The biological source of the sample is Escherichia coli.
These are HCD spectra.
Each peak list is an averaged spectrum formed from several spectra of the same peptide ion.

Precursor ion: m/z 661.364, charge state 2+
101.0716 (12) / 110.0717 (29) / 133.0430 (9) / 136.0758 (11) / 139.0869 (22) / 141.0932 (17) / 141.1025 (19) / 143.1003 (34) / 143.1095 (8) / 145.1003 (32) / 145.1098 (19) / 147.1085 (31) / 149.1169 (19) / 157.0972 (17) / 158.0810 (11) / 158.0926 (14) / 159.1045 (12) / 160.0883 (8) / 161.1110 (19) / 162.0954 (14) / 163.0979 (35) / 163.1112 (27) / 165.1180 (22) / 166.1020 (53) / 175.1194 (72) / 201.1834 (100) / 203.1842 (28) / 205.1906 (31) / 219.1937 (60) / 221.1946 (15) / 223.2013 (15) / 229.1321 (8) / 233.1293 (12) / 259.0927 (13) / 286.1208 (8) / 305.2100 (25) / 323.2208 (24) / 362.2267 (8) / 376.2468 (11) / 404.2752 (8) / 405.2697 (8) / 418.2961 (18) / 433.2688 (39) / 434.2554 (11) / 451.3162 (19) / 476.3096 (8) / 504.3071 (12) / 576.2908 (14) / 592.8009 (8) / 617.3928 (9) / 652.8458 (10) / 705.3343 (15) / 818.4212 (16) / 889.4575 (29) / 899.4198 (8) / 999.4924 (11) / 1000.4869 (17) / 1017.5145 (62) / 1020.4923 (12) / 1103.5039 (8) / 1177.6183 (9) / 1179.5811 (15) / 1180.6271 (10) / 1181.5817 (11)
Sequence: [iTRAQ8plex]-QAIEC[Carbamidomethyl]AVAR (prob. 99%)
Modifications: an iTRAQ 8-plex tag on the N-terminus and carbamidomethylation on C5
Elemental formula: C48[13C]7H96N17[15N]O17S
Intensity explained: 23%
From protein: HTH-type transcriptional repressor RspR (rspR, P0ACM2)
Order not fixed by the main ion series: C5-A8
Ions assigned: 101.0716 = imm. Q | 133.0430 = imm. C(cam) | 158.0926 = y1-NH3 | 175.1194 = y1 | 229.1321 = y2-NH3 | 305.2100 = intact tag | 405.2697 = a1 | 433.2688 = b1 | 476.3096 = a2 | 504.3071 = b2 | 576.2908 = y5 | 617.3928 = b3 | 652.8458 = precursor-NH3^2+ | 705.3343 = y6 | 818.4212 = y7 | 889.4575 = y8